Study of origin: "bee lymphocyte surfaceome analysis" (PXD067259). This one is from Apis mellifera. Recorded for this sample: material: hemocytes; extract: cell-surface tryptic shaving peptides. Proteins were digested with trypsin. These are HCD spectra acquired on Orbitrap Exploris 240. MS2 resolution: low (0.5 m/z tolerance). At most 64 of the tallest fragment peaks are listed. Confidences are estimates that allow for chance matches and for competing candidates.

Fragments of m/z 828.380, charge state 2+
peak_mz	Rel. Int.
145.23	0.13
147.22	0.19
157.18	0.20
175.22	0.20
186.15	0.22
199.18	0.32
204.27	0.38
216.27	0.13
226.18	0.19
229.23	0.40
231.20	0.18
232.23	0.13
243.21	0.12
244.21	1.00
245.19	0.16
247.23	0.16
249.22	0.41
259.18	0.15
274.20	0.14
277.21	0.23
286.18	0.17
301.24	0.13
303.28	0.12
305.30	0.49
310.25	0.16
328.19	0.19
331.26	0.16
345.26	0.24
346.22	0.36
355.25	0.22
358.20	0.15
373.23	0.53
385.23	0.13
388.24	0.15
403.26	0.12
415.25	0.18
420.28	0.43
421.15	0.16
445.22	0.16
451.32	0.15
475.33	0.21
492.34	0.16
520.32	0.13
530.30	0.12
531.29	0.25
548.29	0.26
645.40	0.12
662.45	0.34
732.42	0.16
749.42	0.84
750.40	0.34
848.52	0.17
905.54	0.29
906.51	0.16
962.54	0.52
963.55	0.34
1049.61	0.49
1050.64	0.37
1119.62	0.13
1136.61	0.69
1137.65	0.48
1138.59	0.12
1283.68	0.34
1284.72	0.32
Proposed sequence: SGVEFSSGGVSNQDTGK (99%)
Mods: none
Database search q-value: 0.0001
Protein: Voltage-dependent anion-selective channel (551325, A0A7M7TFT7)
Location: 36-52
Organism: Apis mellifera
Measured neutral mass: 1654.745 Da
Order not shown by the fragments: S1-G2
Matched peaks: b2 at 145.23; y1 at 147.22; y2-H2O at 186.15; y2 at 204.27; a3 at 216.27; b3-H2O at 226.18; b3 at 244.21; y3 at 305.30; a4 at 345.26; b4-H2O at 355.25; b4 at 373.23; y4-NH3 at 403.26; y4 at 420.28; y4 iso1 at 421.15; a5 at 492.34; b5 at 520.32; y5-H2O at 530.30; y5-NH3 at 531.29; y5 at 548.29; y6-NH3 at 645.40; y6 at 662.45; y7-NH3 at 732.42; y7 at 749.42; y7 iso1 at 750.40; y8 at 848.52; y9 at 905.54; y9 iso1 at 906.51; y10 at 962.54; y10 iso1 at 963.55; y11 at 1049.61; y11 iso1 at 1050.64; y12-NH3 at 1119.62; y12 at 1136.61; y12 iso1 at 1137.65; y13 at 1283.68; y13 iso1 at 1284.72